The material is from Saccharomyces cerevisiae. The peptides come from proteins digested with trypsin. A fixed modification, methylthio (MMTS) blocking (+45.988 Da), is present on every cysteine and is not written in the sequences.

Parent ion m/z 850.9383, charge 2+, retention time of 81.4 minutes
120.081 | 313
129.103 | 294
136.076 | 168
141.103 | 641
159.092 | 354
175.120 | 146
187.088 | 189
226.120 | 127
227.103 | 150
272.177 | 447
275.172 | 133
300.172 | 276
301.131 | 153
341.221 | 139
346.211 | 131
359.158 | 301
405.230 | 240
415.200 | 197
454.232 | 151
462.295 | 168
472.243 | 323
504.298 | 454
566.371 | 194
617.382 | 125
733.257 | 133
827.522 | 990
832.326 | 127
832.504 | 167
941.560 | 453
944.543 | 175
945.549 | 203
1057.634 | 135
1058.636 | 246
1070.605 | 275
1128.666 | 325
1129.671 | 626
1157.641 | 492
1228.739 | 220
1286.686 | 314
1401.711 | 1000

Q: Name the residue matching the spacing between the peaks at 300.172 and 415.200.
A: The observed gap, 115.028, agrees with the residue mass of aspartate (D), 115.027.

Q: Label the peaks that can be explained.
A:
- 159.092: imm(W)
- 175.120: y1
- 272.177: a2
- 300.172: b2
- 405.230: y3
- 415.200: b3
- 454.232: int(ENPL)
- 504.298: y4
- 617.382: y5
- 827.522: y7
- 941.560: y8
- 1070.605: y9
- 1157.641: y10
- 1286.686: y11
- 1401.711: y12

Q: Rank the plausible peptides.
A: LWDESENPLIVVMR
Probability correct: 99%
Further peaks fit a co-eluting peptide: DKDLVALDLGSLIAGAK/2 at m/z 849.99, with y3 275.172, y4 346.211, b3 359.158, b4 472.243, y10 944.543, y11 1057.634, y12 1128.666